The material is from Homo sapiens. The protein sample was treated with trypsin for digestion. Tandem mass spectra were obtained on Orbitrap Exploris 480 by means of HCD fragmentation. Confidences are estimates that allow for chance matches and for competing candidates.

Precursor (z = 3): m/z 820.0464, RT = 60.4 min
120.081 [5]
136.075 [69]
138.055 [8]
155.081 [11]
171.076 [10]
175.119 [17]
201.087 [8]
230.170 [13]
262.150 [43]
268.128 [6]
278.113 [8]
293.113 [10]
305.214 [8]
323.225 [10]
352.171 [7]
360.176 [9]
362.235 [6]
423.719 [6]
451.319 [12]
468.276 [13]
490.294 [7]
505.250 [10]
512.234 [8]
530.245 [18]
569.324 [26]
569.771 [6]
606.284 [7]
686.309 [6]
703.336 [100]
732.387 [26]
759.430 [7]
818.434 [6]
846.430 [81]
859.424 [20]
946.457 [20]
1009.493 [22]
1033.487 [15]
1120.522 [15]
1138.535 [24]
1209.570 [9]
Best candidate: (tmtpro)-YTYNYEAESSSGVPGTADSR
Match confidence: near certain, 99%
Molecular formula: C99[13C]7H157N25[15N]2O40 | Theoretical neutral mass: 2457.1257 Da | Precursor mass error: -3.4 ppm | From protein: Apolipoprotein B-100 (APOB, P04114) | Organism: Homo sapiens | Precursor neutral mass: 2457.117 Da | Residues whose order the peaks leave open: G12-V13, G15-D18
Marked peaks: y1 = 175.119, y2 = 262.150, y6 = 606.284, y7 = 703.336, y7^2 = 352.171, y9 = 859.424, y10 = 946.457, y11 = 1033.487, y12 = 1120.522, b1 = 468.276, b2 = 569.324, b3 = 732.387, b4 = 846.430, b5 = 1009.493, b6 = 1138.535, b7 = 1209.570, y7-NH3 = 686.309, a4 = 818.434, PG internal = 155.081, EA internal = 201.087, YN internal = 278.113, YE internal = 293.113, immonium Y = 136.075, intact tag = 305.214